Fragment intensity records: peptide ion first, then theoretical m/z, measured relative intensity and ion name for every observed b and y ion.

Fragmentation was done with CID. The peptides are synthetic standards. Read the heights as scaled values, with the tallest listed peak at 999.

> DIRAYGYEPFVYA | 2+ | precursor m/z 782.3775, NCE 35
253.118;90 [y2+] 352.187;20 [y3+] 456.257;10 [b4+]
596.308;240 [y5+] 606.788;70 [b10++] 619.320;40 [b5+]
656.322;460 [b11++] 668.322;20 [y11++] 676.341;20 [b6+]
725.350;130 [y6+] 737.854;999 [b12++] 839.405;150 [b7+]
945.435;20 [y8+] 968.447;310 [b8+] 1179.536;10 [y10+]
1212.568;70 [b10+] 1311.637;350 [b11+]

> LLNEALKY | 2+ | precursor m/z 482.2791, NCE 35
182.081;400 [y1+] 227.175;160 [b2+] 310.176;190 [y2+]
312.174;40 [y5++] 341.218;50 [b3+] 369.195;140 [y6++]
391.742;999 [b7++] 423.260;80 [y3+] 425.737;70 [y7++]
470.261;80 [b4+] 494.297;50 [y4+] 541.298;50 [b5+]
623.340;60 [y5+] 654.382;250 [b6+] 737.383;529 [y6+]
782.477;470 [b7+] 850.467;30 [y7+]

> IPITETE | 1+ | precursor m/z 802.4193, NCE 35
249.108;130 [y2+] 324.228;180 [b3+] 378.151;20 [y3+]
425.276;270 [b4+] 479.198;240 [y4+] 554.318;999 [b5+]
592.282;50 [y5+] 655.366;539 [b6+] 689.335;789 [y6+]

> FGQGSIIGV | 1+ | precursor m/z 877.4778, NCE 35
333.156;118 [b3+] 390.177;137 [b4+] 401.276;39 [y4+]
477.209;59 [b5+] 545.329;137 [y6+] 590.293;490 [b6+]
673.388;118 [y7+] 703.377;999 [b7+] 730.409;39 [y8+]
760.399;313 [b8+]

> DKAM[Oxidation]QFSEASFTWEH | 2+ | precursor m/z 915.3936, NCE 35
285.119;130 [y2+] 315.166;65 [b3+] 439.196;22 [y7++]
462.202;109 [b4+] 471.199;348 [y3+] 512.724;22 [b9++]
547.233;22 [y9++] 556.240;43 [b10++] 572.246;500 [y4+]
590.260;65 [b5+] 629.774;43 [b11++] 680.298;87 [b12++]
684.796;195 [y11++] 719.315;521 [y5+] 737.329;326 [b6+]
758.314;803 [y12++] 773.338;109 [b13++] 793.833;152 [y13++]
806.347;977 [y6+] 824.361;261 [b7+] 837.859;195 [b14++]
857.880;977 [y14++] 877.384;912 [y7+] 953.403;282 [b8+]
1006.427;369 [y8+] 1024.440;391 [b9+] 1093.458;999 [y9+]
1111.472;304 [b10+] 1240.527;803 [y10+] 1258.541;304 [b11+]
1359.589;326 [b12+] 1368.585;239 [y11+] 1515.621;174 [y12+]
1545.668;239 [b13+] 1586.658;239 [y13+] 1674.710;739 [b14+]

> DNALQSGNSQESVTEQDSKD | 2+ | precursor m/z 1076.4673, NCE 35
349.172;50 [y3+] 414.198;60 [b4+] 464.199;100 [y4+]
542.257;60 [b5+] 592.257;170 [y5+] 629.289;40 [b6+]
686.310;20 [b7+] 721.300;200 [y6+] 800.353;50 [b8+]
805.842;20 [y15++] 822.348;999 [y7+] 869.872;140 [y16++]
887.385;60 [b9+] 921.416;120 [y8+] 926.414;230 [y17++]
961.932;70 [y18++] 1008.448;330 [y9+] 1009.948;210 [b19++]
1015.444;60 [b10+] 1018.954;70 [y19++] 1137.491;150 [y10+]
1144.487;130 [b11+] 1231.519;40 [b12+] 1265.549;60 [y11+]
1330.587;290 [b13+] 1352.581;140 [y12+] 1431.635;80 [b14+]
1466.624;40 [y13+] 1523.646;150 [y14+] 1560.677;110 [b15+]
1610.678;280 [y15+] 1688.736;80 [b16+] 1738.736;70 [y16+]
1803.763;60 [b17+] 1890.795;20 [b18+]

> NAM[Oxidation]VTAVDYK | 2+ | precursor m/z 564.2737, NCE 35
186.087;80 [b2+] 298.158;10 [y5++] 310.176;310 [y2+]
333.123;330 [b3+] 398.216;10 [y7++] 425.203;430 [y3+]
432.191;280 [b4+] 471.734;410 [y8++] 507.252;190 [y9++]
524.271;230 [y4+] 533.239;150 [b5+] 595.309;310 [y5+]
604.276;90 [b6+] 696.356;999 [y6+] 703.344;240 [b7+]
795.425;849 [y7+] 818.371;150 [b8+] 942.460;619 [y8+]
981.435;70 [b9+]

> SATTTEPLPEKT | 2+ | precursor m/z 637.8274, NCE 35
248.160;90 [y2+] 260.124;30 [b3+] 342.700;60 [y6++]
361.172;20 [b4+] 377.203;20 [y3+] 457.745;20 [y8++]
462.219;50 [b5+] 474.256;999 [y4+] 508.269;20 [y9++]
558.793;400 [y10++] 578.298;150 [b11++] 587.340;50 [y5+]
591.262;200 [b6+] 594.311;50 [y11++] 684.393;549 [y6+]
688.315;20 [b7+] 801.399;689 [b8+] 813.435;180 [y7+]
898.452;30 [b9+] 914.483;170 [y8+] 1015.531;130 [y9+]
1027.494;210 [b10+] 1116.578;80 [y10+] 1155.589;30 [b11+]